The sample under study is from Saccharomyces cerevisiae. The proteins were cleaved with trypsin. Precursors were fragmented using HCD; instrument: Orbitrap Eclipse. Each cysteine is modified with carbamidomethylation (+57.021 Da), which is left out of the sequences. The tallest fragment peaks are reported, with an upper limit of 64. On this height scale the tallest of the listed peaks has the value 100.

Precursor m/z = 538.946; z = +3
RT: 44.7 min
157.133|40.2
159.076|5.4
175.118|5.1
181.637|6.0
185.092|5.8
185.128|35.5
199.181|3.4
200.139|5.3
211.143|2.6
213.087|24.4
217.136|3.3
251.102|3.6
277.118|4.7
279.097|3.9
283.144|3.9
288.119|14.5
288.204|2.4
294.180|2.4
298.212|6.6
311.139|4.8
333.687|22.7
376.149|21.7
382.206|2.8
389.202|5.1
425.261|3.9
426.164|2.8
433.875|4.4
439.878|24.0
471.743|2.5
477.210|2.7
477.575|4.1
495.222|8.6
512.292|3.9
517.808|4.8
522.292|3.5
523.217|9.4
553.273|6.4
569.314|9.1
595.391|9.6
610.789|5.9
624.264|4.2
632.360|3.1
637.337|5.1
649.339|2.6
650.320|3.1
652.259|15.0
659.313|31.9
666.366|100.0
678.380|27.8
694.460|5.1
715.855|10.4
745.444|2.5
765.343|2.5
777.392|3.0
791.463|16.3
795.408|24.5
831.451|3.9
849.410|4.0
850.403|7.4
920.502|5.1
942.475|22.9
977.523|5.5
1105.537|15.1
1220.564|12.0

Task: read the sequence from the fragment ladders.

Precursor: m/z 538.946; charge: 3+; neutral mass: 1613.816 Da.

y ladder, read from the C-terminal end, beginning with water plus a proton (19.018):
y1 175.118: +156.100 = R
y2 288.204: +113.086 = L/I
y3 425.261: +137.057 = H
y4 512.292: +87.031 = S
y5 569.314: +57.022 = G
y6 666.366: +97.052 = P
y7 795.408: +129.042 = E
y8 942.475: +147.067 = F
y9 1105.537: +163.062 = Y
y10 1220.564: +115.027 = D
MH+ - last y ion: 394.26 = unidentified residues

Start at 1.007 (a proton) and follow the b series from the N-terminus:
b2 185.128: +184.121 = a mass that would fit A + L/I
b3 298.212: +113.084 = L/I

b 298.212 plus y 1220.564 differs from the neutral mass plus two protons by 97.05 = P

Putting the steps together: <gap 184.121>LPDYFEPGSHLR. This is not a full sequence. Mass does not tell L from I, so L stands for either.

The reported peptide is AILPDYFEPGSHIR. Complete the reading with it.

184.121 = AI (calculated 184.121)
Total: 1613.820 Da calculated, 1613.816 Da from the precursor.

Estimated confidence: secure, 99%
Labelled peaks: 666.366 y(6); 157.133 a(2); 185.128 b(2); 659.313 y(11)++; 795.408 y(7); 213.087 internal PD; 439.878 y(11)+++; 942.475 y(8); 333.687 y(6)++; 376.149 internal PDY; 1105.537 y(9); 652.259 internal PDYFE; 1220.564 y(10); 715.855 y(12)++; 523.217 internal PDYF; 569.314 y(5); 298.212 b(3); 553.273 y(9)++; 610.789 y(10)++; 185.092 internal PD-CO; 175.118 y(1); 389.202 y(7)-H2O++; 311.139 internal YF; 277.118 internal FE; 477.575 y(12)+++; 425.261 y(3); 512.292 y(4); 283.144 internal YF-CO; 279.097 internal DY; 251.102 internal DY-CO; 777.392 y(7)-H2O; 426.164 internal DYF; 649.339 y(6)-NH3; 211.143 internal LP; 471.743 y(8)++; 288.204 y(2)
Probable co-eluting peptide: TGEIGVDLFK, 2+, precursor 539.79. Ions: 159.076 b(2); 288.119 b(3); 294.180 y(2); 522.292 y(4); 678.380 y(6); 791.463 y(7); 920.502 y(8); 977.523 y(9)